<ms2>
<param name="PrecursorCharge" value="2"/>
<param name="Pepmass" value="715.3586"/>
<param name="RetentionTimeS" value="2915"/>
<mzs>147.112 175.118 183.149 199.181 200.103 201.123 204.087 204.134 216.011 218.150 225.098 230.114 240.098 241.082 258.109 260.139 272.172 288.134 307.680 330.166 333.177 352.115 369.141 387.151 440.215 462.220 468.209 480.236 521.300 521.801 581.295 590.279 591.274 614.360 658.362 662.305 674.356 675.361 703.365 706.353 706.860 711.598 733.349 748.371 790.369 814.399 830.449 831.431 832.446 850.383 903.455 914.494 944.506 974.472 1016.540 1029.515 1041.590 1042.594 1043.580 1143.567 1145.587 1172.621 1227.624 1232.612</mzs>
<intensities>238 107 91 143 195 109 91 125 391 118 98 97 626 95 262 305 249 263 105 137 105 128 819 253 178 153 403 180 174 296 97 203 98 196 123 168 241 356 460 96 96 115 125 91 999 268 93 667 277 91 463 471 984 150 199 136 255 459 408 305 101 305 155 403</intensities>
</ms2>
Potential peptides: {"EQEVLQLQEDAK": "90%"}
Molecular formula: C60H100N16O24; Calculated mass: 1428.7096 Da; From protein: Small ribosomal subunit protein mS26 (MRPS26, Q3SZ86); Organism: Bos taurus; Precursor neutral mass: 1428.703 Da; Stretches of unproven order: E1-Q2, L5-Q6
What each peak is: 944.506 -> y8; 369.141 -> b3-18; 240.098 -> b2-18; 703.365 -> y6; 1043.580 -> y9; 468.209 -> b4-18; 1172.621 -> y10; 814.399 -> y7-17; 258.109 -> b2; 387.151 -> b3; 147.112 -> y1; 590.279 -> y5; 462.220 -> y4; 218.150 -> y2; 201.123 -> y2-17; 333.177 -> y3; 230.114 -> a2; 581.295 -> b5-18; 706.860 -> prec-18^2 M+1; 706.353 -> prec-18^2; 241.082 -> b2-17
Probably co-isolated: AQSELLGAADEATR, charge 2, m/z 716.36; its peaks: 175.118 -> y1; 200.103 -> b2; 591.274 -> y5; 733.349 -> y7; 790.369 -> y8; 903.455 -> y9; 1016.540 -> y10; 1145.587 -> y11; 1232.612 -> y12

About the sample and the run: Biological source: Bos taurus. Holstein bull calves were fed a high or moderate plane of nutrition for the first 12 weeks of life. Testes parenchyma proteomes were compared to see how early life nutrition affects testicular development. Testis tissue homogenized, digested with PreOmics iST kit; label-free DDA on Q Exactive HF-X with M-Class UPLC, C18 column, 85 min gradient. Experimental condition: material: testes parenchyma. Proteolytic enzyme: trypsin. Note that fragmentation was by HCD.